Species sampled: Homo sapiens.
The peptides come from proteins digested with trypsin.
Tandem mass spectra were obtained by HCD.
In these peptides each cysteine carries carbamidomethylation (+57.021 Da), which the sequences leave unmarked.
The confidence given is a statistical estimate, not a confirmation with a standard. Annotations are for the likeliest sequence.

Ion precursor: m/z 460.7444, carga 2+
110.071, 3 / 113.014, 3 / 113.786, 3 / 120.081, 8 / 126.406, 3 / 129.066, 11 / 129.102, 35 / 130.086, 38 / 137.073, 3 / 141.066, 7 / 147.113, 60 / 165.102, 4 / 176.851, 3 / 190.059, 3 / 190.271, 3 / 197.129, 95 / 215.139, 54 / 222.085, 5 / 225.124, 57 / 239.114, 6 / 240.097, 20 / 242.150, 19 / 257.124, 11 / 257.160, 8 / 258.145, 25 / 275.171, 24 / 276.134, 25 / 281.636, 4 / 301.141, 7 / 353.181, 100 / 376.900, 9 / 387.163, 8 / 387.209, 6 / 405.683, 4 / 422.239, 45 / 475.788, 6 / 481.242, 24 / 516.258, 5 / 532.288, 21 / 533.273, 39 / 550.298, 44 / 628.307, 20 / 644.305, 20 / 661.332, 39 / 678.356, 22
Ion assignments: 147.113: y1, 275.171: y2, 422.239: y3, 550.298: y4, 678.356: y5, 129.102: y1-H2O, 130.086: y1-NH3, 257.160: y2-H2O, 258.145: y2-NH3, 532.288: y4-H2O, 533.273: y4-NH3, 661.332: y5-NH3, 225.124: b2-H2O, 353.181: b3-H2O, 481.242: b4-H2O, 628.307: b5-H2O, 215.139: a2, 242.150: int. LQ, 257.124: int. QQ, 276.134: int. QF, 120.081: imm(F)
Possible sequences:
1. Q[Deamidated]LQQFQK (confidence 98%)
Elemental formula: C41H65N11O13
Calculated monoisotopic mass: 919.4763 Da
Error: -2.3 ppm
Backbone bonds with an ion: 5 of 6
Source protein: Interferon beta (IFNB1, P01574)
Position in protein: 67-73
Measured neutral mass: 919.474 Da